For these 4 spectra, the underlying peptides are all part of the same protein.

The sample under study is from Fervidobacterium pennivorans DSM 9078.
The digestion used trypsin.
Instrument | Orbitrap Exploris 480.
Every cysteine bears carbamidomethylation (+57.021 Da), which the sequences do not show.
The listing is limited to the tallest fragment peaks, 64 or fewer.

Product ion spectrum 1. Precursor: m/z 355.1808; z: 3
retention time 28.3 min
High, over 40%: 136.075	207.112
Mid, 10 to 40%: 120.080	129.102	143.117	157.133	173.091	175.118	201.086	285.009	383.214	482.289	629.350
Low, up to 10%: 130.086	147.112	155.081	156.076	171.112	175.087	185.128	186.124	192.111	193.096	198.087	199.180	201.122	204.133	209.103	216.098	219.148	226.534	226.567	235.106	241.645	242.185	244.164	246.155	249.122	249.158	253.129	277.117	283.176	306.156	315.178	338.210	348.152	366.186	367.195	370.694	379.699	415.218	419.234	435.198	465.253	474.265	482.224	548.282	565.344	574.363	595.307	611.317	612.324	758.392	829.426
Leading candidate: AYAEFVHAR, probability 99%
Marked peaks:
120.080,imm(F)
136.075,imm(Y)
173.091,internal AE-CO
175.118,y1+
192.111,y3++
201.086,internal AE
207.112,a2+
209.103,internal HA
235.106,b2+
241.645,y4++
246.155,y2+
249.122,internal EF-CO
277.117,internal EF
315.178,y5++
348.152,internal AEF
366.186,y3-NH3+
370.694,y6-H2O++
379.699,y6++
383.214,y3+
415.218,y7++
465.253,y4-NH3+
612.324,y5-NH3+
629.350,y5+
758.392,y6+
829.426,y7+

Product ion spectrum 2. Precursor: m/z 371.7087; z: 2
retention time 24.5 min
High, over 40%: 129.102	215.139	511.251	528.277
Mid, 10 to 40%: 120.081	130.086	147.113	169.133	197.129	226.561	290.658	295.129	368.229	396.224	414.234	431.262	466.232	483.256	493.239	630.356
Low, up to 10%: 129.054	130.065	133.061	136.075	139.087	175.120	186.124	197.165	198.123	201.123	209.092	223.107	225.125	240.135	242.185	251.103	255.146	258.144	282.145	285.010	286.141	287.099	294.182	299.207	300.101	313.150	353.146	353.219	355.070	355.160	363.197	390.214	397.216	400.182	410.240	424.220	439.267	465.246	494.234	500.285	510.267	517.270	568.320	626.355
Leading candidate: KLGDNPV, probability 90%
Marked peaks:
197.129,y2-H2O+
215.139,y2+
242.185,b2+
286.141,internal LGD
287.099,internal GDN
299.207,b3+
363.197,precursor-NH3++
396.224,b4-H2O+
400.182,internal LGDN
414.234,b4+
500.285,a5+
510.267,b5-H2O+
511.251,b5-NH3+
528.277,b5+

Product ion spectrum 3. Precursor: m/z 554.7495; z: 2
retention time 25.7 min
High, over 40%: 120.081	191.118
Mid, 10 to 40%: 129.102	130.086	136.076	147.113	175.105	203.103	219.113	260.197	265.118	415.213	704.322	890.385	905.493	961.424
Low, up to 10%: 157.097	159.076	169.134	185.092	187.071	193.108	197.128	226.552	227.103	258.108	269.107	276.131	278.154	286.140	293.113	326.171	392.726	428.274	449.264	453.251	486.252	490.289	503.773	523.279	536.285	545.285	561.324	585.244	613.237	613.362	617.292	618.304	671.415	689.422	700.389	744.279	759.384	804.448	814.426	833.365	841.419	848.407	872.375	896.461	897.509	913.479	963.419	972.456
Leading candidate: FAGESMAHMK, probability 99%
Marked peaks:
120.081,imm(F)
129.102,y1-H2O+
130.086,y1-NH3+
147.113,y1+
159.076,internal GE-CO
187.071,internal GE
191.118,a2+
219.113,b2+
258.108,internal AGE
269.107,internal HM
276.131,b3+
278.154,y2+
415.213,y3+
486.252,y4+
617.292,y5+
704.322,y6+
833.365,y7+
872.375,y8-H2O+
890.385,y8+
961.424,y9+

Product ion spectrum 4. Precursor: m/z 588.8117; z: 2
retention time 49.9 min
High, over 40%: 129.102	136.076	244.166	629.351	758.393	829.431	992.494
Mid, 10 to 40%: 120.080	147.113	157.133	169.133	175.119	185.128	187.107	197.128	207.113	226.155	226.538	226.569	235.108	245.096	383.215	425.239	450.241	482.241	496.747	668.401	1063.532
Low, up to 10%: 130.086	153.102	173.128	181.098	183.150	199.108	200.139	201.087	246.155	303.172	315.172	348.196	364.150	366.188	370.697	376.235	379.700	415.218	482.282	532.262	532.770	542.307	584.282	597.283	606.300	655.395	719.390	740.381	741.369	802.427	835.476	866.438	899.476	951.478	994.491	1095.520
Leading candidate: IAYAEFVHAR, probability 99%
Marked peaks:
120.080,imm(F)
136.076,imm(Y)
157.133,a2+
175.119,y1+
185.128,b2+
201.087,internal AE
207.113,internal AY-CO
235.108,internal AY
246.155,y2+
348.196,b3+
364.150,internal YAE
366.188,y3-NH3+
370.697,y6-H2O++
379.700,y6++
383.215,y3+
415.218,y7++
482.282,y4+
496.747,y8++
629.351,y5+
740.381,y6-H2O+
741.369,y6-NH3+
758.393,y6+
829.431,y7+
992.494,y8+
1063.532,y9+

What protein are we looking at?
Rubrerythrin (Ferpe_0520, H9UAW5).

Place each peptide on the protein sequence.
FAGESMAHMK (13-22), IAYAEFVHAR (45-54), AYAEFVHAR (46-54), KLGDNPV (62-68).

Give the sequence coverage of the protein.
The covered part amounts to 27 of 167 residues (16%).